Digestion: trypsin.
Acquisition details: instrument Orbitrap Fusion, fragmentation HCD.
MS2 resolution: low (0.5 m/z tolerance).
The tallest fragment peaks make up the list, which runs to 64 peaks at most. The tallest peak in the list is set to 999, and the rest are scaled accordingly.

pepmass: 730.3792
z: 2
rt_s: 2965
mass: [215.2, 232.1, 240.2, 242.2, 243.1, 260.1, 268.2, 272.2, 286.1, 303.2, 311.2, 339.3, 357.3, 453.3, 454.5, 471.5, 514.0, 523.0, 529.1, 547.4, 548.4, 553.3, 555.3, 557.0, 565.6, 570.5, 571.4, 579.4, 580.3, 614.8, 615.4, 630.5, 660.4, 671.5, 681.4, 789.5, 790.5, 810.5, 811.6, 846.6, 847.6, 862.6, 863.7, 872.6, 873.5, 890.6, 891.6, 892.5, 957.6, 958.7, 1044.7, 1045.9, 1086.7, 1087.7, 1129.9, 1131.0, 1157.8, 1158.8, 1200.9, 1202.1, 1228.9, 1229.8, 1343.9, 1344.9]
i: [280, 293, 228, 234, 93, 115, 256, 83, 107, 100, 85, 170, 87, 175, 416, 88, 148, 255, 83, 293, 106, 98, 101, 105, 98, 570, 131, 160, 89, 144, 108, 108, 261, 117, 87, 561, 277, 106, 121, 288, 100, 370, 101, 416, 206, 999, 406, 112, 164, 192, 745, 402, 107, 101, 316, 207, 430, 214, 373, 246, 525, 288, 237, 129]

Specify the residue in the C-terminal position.
Valine, symbol V.

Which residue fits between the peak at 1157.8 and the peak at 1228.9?
Spacing 71.1 -> alanine (A), residue mass 71.0.

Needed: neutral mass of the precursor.
Applying (m/z − 1.00728) × 2 yields 1458.744 Da.

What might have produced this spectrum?
FRQDIETPGLANV
Confidence in the match: 0.99

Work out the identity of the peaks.
215.2,y2-NH3
232.1,y2
303.2,y3
547.4,b4
548.4,b4 iso1
570.5,y6
571.4,y6 iso1
660.4,b5
671.5,y7
789.5,b6
790.5,b6 iso1
872.6,b7-H2O
873.5,b7-H2O iso1
890.6,b7
891.6,b7 iso1
1044.7,b9
1045.9,b9 iso1
1157.8,b10
1158.8,b10 iso1
1228.9,b11
1229.8,b11 iso1